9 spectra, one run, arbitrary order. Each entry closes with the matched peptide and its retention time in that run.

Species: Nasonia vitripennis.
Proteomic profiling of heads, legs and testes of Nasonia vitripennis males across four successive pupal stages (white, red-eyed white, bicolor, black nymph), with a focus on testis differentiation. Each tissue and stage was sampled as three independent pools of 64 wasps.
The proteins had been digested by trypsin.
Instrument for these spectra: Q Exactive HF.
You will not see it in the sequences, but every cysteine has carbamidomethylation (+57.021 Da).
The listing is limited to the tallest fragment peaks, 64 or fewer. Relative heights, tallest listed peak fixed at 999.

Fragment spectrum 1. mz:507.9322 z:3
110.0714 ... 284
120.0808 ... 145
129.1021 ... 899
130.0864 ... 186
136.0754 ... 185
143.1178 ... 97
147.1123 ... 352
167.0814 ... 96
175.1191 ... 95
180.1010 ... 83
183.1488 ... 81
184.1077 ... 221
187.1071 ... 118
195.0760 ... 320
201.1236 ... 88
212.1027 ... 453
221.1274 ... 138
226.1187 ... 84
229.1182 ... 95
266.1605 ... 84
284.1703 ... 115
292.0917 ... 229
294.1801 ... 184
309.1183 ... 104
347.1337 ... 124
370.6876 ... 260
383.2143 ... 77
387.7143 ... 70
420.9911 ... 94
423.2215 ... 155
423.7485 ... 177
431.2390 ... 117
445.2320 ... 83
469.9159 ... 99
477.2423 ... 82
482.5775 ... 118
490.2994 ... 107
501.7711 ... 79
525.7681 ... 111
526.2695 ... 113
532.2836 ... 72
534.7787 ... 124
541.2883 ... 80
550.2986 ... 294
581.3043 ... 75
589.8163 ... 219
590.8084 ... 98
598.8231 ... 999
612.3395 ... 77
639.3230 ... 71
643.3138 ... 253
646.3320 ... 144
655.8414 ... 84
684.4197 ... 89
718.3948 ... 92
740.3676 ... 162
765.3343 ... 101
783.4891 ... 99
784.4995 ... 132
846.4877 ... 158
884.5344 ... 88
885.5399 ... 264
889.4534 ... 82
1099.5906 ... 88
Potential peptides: {"NPNPPIDKNTFHK": "99%"}
Fragment ions: 110.0714 = immonium H; 120.0808 = immonium F; 129.1021 = y1-H2O; 130.0864 = y1-NH3; 147.1123 = y1; 184.1077 = a2; 195.0760 = b2-NH3; 201.1236 = ID-CO internal; 212.1027 = b2; 229.1182 = ID internal; 266.1605 = y2-H2O; 284.1703 = y2; 309.1183 = b3-NH3; 387.7143 = y6++; 423.2215 = PPID internal; 431.2390 = y3; 445.2320 = y7++; 469.9159 = y12+++; 501.7711 = y8++; 532.2836 = y4; 541.2883 = y9-H2O++; 550.2986 = y9++; 589.8163 = y10-H2O++; 598.8231 = y10++; 646.3320 = y5; 655.8414 = y11++; 889.4534 = y7; 1099.5906 = y9
Retention time: 23.1 min

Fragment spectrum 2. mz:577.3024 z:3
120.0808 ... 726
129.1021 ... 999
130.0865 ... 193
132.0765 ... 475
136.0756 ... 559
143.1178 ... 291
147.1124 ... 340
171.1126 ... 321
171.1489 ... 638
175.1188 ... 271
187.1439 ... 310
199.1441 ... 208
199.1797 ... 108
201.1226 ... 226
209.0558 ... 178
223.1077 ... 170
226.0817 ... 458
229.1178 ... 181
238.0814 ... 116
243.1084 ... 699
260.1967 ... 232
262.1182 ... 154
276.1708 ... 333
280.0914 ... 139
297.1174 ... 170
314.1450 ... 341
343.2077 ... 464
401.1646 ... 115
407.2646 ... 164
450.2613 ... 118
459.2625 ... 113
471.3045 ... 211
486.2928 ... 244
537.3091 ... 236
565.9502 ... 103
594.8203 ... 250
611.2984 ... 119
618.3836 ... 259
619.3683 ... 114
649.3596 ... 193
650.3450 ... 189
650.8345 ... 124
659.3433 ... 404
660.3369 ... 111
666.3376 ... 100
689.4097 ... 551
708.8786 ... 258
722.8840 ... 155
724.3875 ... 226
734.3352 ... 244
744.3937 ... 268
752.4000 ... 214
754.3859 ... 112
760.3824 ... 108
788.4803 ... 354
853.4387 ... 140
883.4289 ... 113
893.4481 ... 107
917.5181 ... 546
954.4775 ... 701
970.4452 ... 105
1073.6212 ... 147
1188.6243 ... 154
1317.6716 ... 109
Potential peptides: {"NQAVEDGVEVAFKPAR": "99%"}
Fragment ions: 120.0808 = immonium F; 143.1178 = AV-CO internal; 171.1126 = AV internal; 175.1188 = y1; 201.1226 = VE-CO internal; 226.0817 = b2-NH3; 229.1178 = VE internal; 243.1084 = b2; 276.1708 = FK internal; 297.1174 = b3-NH3; 314.1450 = b3; 343.2077 = y3; 401.1646 = VEDG internal; 450.2613 = y8-H2O++; 459.2625 = y8++; 471.3045 = y4; 537.3091 = y10++; 594.8203 = y11++; 650.3450 = y12-H2O++; 650.8345 = y12-NH3++; 659.3433 = y12++; 689.4097 = y6; 708.8786 = y13++; 744.3937 = y14++; 788.4803 = y7; 917.5181 = y8; 1073.6212 = y10; 1188.6243 = y11; 1317.6716 = y12
Retention time: 47.4 min

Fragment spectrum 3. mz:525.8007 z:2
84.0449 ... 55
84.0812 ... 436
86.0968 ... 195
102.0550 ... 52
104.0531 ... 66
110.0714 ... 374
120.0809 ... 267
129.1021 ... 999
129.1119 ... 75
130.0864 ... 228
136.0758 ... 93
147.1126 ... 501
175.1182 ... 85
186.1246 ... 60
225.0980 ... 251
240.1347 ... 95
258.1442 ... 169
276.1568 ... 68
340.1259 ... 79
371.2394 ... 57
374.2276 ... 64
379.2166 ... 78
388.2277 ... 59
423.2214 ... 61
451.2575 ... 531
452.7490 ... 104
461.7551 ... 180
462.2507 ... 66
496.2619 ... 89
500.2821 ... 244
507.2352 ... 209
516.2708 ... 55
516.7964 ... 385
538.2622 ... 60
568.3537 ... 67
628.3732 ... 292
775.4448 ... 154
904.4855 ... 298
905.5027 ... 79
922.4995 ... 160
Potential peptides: {"RTIEKFEK": "95%"}
Fragment ions: 84.0449 = immonium E-H2O; 84.0812 = immonium K-NH3; 86.0968 = immonium L/I; 102.0550 = immonium E; 120.0809 = immonium F; 129.1021 = y1-H2O; 129.1119 = a1; 130.0864 = y1-NH3; 147.1126 = y1; 258.1442 = y2-H2O; 276.1568 = y2; 371.2394 = b3; 379.2166 = b6-H2O++; 388.2277 = b6++; 423.2214 = y3; 452.7490 = b7++; 500.2821 = b4; 516.7964 = prec-H2O++; 628.3732 = b5; 775.4448 = b6; 904.4855 = b7
Retention time: 12.2 min

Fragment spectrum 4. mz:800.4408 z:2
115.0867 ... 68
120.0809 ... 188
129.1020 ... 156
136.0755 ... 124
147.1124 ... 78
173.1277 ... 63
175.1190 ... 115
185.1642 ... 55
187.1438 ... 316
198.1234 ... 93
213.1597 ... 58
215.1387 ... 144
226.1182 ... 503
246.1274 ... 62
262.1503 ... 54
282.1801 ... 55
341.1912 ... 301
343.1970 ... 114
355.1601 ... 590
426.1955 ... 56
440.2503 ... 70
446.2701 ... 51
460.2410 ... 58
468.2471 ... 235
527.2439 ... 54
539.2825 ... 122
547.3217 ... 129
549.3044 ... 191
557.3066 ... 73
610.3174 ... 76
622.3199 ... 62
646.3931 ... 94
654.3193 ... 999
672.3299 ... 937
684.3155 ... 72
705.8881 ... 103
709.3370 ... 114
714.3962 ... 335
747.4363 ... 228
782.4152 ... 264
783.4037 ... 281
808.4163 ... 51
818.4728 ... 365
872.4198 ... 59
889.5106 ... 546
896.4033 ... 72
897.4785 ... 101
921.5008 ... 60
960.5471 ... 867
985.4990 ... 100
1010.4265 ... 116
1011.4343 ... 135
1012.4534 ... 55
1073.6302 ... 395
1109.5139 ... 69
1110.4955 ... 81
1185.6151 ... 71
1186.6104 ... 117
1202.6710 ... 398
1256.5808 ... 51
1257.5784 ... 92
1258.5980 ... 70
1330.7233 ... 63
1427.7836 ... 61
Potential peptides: {"ATPQEIAAATVTALSR": "99%"}
Fragment ions: 175.1190 = y1; 262.1503 = y2; 355.1601 = PQE internal; 446.2701 = y4; 468.2471 = PQEI internal; 527.2439 = b5; 539.2825 = PQEIA internal; 547.3217 = y5; 610.3174 = PQEIAA internal; 622.3199 = b6-H2O; 646.3931 = y6; 705.8881 = y14-NH3++; 714.3962 = y14++; 747.4363 = y7; 818.4728 = y8; 889.5106 = y9; 960.5471 = y10; 1073.6302 = y11; 1202.6710 = y12; 1330.7233 = y13; 1427.7836 = y14
Probable second peptide in the scan: TIQFVDWCPTGFK/2 at m/z 799.89, with 147.1124 = y1; 215.1387 = b2; 343.1970 = b3; 549.3044 = y5; 709.3370 = y6; 1109.5139 = y9; 1256.5808 = y10
Retention time: 81.9 min

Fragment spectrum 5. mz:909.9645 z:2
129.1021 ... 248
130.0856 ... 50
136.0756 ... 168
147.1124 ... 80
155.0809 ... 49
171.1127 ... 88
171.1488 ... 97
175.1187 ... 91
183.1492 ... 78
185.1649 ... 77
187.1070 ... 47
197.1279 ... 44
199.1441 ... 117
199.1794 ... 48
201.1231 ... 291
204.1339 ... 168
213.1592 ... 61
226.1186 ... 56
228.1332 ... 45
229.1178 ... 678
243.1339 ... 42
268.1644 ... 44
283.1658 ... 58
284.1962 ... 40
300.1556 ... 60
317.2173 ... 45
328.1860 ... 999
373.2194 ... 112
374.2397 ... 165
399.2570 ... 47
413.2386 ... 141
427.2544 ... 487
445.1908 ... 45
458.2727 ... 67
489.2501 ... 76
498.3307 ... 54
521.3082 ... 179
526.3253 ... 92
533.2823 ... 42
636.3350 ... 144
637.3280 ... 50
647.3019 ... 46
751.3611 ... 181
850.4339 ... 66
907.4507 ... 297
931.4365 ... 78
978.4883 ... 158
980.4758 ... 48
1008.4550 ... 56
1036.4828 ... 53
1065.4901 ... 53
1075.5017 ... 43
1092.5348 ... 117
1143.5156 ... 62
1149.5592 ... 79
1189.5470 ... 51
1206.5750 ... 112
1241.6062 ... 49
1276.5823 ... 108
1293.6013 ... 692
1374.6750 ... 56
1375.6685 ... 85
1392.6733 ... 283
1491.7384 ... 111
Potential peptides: {"DLVVVSNNAGVDDFGLGK": "99%"}
Fragment ions: 129.1021 = y1-H2O; 130.0856 = y1-NH3; 147.1124 = y1; 171.1127 = GL internal; 171.1488 = VV-CO internal; 185.1649 = LV-CO internal; 187.1070 = y2-NH3; 199.1441 = VV internal; 201.1231 = a2; 204.1339 = y2; 213.1592 = LV internal; 228.1332 = AGV internal; 229.1178 = b2; 317.2173 = y3; 328.1860 = b3; 374.2397 = y4; 399.2570 = a4; 427.2544 = b4; 498.3307 = a5; 521.3082 = y5; 526.3253 = b5; 636.3350 = y6; 647.3019 = y13++; 751.3611 = y7; 850.4339 = y8; 907.4507 = y9; 978.4883 = y10; 1075.5017 = y11-NH3; 1092.5348 = y11; 1189.5470 = y12-NH3; 1206.5750 = y12; 1276.5823 = y13-NH3; 1293.6013 = y13; 1374.6750 = y14-H2O; 1375.6685 = y14-H2O isotope; 1392.6733 = y14; 1491.7384 = y15
Retention time: 79.9 min

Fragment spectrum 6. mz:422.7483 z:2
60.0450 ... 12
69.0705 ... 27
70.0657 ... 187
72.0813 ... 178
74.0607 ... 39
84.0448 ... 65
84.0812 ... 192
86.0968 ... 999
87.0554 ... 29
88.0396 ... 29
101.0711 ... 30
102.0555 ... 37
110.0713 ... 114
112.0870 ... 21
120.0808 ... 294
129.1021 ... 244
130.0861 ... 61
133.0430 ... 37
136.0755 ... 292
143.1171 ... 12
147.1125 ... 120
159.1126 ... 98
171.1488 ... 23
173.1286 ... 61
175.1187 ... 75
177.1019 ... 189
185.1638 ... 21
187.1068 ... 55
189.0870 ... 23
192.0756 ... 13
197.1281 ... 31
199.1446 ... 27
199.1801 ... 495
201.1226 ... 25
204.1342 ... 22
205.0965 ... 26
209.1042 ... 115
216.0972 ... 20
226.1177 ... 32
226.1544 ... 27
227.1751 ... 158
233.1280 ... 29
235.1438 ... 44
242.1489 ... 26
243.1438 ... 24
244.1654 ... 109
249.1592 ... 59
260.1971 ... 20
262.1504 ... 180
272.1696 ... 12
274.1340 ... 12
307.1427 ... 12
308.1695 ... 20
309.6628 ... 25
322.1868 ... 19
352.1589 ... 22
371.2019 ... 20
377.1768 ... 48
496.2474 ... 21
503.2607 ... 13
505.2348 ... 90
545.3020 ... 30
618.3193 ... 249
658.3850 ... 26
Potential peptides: {"IILQDSR": "99%"}
Fragment ions: 60.0450 = immonium S; 84.0448 = immonium Q-NH3; 86.0968 = immonium L/I; 88.0396 = immonium D; 101.0711 = immonium Q; 112.0870 = immonium R-NH3; 175.1187 = y1; 199.1801 = a2; 227.1751 = b2; 242.1489 = LQ internal; 262.1504 = y2; 309.6628 = y5++; 377.1768 = y3; 505.2348 = y4; 618.3193 = y5
Retention time: 28.3 min

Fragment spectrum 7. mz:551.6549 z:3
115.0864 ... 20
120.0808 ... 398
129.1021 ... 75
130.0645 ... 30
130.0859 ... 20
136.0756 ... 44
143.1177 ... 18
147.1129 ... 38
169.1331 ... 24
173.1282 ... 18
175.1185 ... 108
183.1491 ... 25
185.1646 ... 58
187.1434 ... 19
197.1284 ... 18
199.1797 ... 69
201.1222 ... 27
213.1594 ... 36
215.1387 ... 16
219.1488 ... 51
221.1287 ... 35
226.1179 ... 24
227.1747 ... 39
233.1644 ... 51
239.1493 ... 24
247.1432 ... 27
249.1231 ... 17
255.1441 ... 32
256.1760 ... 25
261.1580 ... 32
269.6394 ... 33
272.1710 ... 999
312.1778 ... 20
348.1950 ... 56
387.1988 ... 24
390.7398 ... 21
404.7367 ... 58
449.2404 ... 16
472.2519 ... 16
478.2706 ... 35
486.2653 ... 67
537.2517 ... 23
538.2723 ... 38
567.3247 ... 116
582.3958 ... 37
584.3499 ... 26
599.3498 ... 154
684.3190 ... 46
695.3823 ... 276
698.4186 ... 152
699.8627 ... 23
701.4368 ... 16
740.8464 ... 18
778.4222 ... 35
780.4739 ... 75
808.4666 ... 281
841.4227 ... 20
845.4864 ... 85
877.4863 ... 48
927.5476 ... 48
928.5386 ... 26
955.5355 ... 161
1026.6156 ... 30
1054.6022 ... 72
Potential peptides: {"VRPVDQLFVIVDPR": "99%"}
Fragment ions: 120.0808 = b2-NH3++; 169.1331 = PV-CO internal; 175.1185 = y1; 185.1646 = VI-CO internal; 197.1284 = PV internal; 213.1594 = VI internal; 219.1488 = FV-CO internal; 233.1644 = LF-CO internal; 239.1493 = b2-NH3; 247.1432 = FV internal; 255.1441 = y2-NH3; 256.1760 = b2; 261.1580 = LF internal; 272.1710 = y2; 348.1950 = b6++; 387.1988 = y3; 404.7367 = b7++; 478.2706 = b8++; 486.2653 = y4; 567.3247 = b5; 584.3499 = b10++; 599.3498 = y5; 695.3823 = b6; 698.4186 = y6; 780.4739 = a7; 808.4666 = b7; 845.4864 = y7; 955.5355 = b8; 1054.6022 = b9
Retention time: 78.2 min

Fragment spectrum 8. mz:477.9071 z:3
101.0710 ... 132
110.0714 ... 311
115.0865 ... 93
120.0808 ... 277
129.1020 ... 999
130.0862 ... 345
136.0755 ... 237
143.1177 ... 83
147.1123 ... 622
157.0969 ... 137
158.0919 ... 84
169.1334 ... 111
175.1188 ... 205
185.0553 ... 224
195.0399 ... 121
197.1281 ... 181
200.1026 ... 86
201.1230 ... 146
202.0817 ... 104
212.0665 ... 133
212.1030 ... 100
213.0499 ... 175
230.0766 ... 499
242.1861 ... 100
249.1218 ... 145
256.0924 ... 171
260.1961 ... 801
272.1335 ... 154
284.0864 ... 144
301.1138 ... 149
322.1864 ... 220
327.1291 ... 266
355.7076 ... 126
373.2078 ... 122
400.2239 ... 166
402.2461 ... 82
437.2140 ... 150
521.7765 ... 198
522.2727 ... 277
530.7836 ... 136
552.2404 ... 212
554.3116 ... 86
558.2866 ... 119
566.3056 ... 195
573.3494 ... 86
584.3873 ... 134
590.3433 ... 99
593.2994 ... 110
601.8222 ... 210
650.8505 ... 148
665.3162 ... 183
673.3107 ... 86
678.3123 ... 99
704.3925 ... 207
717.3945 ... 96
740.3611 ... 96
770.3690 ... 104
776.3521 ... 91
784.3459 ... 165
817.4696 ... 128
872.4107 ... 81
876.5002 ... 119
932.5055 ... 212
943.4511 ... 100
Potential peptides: {"DNAAQDINSKDIK": "99%"}
Fragment ions: 101.0710 = immonium Q; 129.1020 = y1-H2O; 130.0862 = y1-NH3; 147.1123 = y1; 202.0817 = a2; 212.0665 = b2-H2O; 213.0499 = b2-NH3; 230.0766 = b2; 242.1861 = y2-H2O; 260.1961 = y2; 284.0864 = b3-NH3; 301.1138 = b3; 521.7765 = y9-H2O++; 522.2727 = y9-NH3++; 530.7836 = y9++; 566.3056 = y10++; 590.3433 = y5; 601.8222 = y11++; 704.3925 = y6; 817.4696 = y7; 932.5055 = y8
Retention time: 23.5 min

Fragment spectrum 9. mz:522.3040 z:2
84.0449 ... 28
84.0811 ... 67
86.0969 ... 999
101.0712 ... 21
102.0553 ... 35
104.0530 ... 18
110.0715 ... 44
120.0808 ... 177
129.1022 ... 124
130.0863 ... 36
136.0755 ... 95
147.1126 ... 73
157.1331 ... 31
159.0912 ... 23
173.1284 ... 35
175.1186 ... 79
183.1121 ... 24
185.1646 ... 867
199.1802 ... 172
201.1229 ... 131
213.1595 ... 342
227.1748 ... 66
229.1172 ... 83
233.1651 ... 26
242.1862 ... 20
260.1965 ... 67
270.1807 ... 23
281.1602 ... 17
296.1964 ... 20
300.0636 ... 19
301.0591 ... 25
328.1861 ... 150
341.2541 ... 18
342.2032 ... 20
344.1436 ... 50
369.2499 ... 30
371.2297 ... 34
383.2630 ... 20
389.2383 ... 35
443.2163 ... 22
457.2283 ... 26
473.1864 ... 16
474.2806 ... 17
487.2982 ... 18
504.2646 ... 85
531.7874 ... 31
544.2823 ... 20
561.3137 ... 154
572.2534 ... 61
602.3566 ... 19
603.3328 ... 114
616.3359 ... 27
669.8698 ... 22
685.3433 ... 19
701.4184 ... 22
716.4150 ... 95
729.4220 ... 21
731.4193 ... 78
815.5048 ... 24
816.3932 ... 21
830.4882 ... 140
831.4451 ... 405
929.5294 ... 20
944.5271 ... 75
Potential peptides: {"VLDIVDELK": "99%"}
Fragment ions: 84.0449 = immonium E-H2O; 84.0811 = immonium K-NH3; 86.0969 = immonium L/I; 102.0553 = immonium E; 129.1022 = y1-H2O; 130.0863 = y1-NH3; 147.1126 = y1; 185.1646 = a2; 201.1229 = LD-CO internal; 213.1595 = b2; 229.1172 = LD internal; 242.1862 = y2-H2O; 260.1965 = y2; 328.1861 = b3; 342.2032 = LDI internal; 344.1436 = VDE internal; 371.2297 = y3-H2O; 389.2383 = y3; 457.2283 = IVDE internal; 504.2646 = y4; 603.3328 = y5; 716.4150 = y6; 831.4451 = y7; 944.5271 = y8
Probable second peptide in the scan: IVVGIPAFAR/2 at m/z 521.82, with 175.1186 = y1; 369.2499 = b4; 561.3137 = y5; 731.4193 = y7; 830.4882 = y8
Retention time: 73.3 min